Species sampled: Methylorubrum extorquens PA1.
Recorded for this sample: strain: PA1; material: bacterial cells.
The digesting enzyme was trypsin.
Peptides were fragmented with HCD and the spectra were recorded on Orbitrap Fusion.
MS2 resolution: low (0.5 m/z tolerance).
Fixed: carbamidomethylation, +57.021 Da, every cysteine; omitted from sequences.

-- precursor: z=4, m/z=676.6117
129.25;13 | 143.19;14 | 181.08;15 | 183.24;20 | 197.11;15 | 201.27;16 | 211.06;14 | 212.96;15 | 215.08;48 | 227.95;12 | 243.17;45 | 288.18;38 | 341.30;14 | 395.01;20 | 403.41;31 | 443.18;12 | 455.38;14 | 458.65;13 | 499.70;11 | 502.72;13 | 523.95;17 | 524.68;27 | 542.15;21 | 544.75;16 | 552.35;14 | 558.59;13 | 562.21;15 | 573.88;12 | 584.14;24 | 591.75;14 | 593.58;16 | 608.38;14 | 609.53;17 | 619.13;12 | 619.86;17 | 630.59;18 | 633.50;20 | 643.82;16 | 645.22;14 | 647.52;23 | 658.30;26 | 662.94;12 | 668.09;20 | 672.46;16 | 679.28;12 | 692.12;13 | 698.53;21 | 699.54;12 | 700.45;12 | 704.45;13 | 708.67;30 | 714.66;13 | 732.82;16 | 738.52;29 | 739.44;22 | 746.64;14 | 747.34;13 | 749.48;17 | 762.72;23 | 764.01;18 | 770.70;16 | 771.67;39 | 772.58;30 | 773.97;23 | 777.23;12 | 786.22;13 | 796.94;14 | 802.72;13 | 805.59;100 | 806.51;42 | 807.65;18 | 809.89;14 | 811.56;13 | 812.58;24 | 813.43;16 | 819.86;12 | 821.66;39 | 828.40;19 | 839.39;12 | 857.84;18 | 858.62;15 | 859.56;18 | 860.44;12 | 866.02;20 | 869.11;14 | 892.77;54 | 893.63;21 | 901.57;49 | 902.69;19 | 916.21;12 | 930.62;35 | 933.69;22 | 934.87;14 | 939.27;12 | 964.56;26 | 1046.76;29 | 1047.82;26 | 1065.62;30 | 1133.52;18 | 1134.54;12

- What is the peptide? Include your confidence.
  1. LEEACRETGSPTLNVLQPVHALLR (99%)

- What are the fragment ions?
  - a2, 215.08
- b2, 243.17
- y2, 288.18
- y7++, 403.41
- b4, 443.18
- b9++ or y9++, 523.95
- y5, 609.53
- prec-H2O++++, 672.46
- y6, 708.67
- y14++, 786.22
- y7, 805.59
- y7 iso1, 806.51
- y8, 933.69
- y8 iso1, 934.87
- y9, 1046.76
- b10, 1133.52
- b10 iso1, 1134.54

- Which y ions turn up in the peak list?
  y2, y5, y6, y7, y8, y9 and y14.